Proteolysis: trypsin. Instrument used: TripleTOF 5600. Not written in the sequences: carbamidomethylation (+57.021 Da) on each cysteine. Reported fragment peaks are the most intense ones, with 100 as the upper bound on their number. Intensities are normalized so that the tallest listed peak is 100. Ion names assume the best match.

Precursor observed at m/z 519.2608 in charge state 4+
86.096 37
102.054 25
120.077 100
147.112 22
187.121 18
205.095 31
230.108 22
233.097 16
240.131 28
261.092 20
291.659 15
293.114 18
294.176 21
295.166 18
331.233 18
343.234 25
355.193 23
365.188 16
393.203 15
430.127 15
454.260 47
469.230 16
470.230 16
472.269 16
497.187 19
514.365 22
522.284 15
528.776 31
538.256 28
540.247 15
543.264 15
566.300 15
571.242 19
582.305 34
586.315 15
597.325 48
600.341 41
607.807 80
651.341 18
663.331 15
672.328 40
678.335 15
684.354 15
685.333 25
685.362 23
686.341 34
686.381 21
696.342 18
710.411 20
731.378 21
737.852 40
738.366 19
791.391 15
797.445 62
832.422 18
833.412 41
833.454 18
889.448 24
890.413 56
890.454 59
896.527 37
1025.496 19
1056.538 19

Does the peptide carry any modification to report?
Negative.

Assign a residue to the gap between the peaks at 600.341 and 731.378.
Measured gap 131.037 versus residue mass 131.040: a match to methionine (M).

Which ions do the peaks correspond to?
{"y1 +K": 147.112, "y3 +AL": 331.233, "y5 +HE": 597.325, "y6 +I": 710.411, "y7 +S": 797.445, "y8 +V": 896.527, "y9 +C": 1056.538, "y9(2+)": 528.776, "y11(2+) +SA": 607.807, "y12(2+) +E": 672.328, "y13(2+) +M": 737.852, "b5": 472.269, "b6 +Q": 600.341, "b7 +M": 731.378, "y12-H2O(2+)": 663.331, "b3-H2O": 240.131, "b5-H2O": 454.260, "L/I immonium": 86.096, "E immonium": 102.054}

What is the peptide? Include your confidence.
VSALTQMESACVSIHEALK [0.99]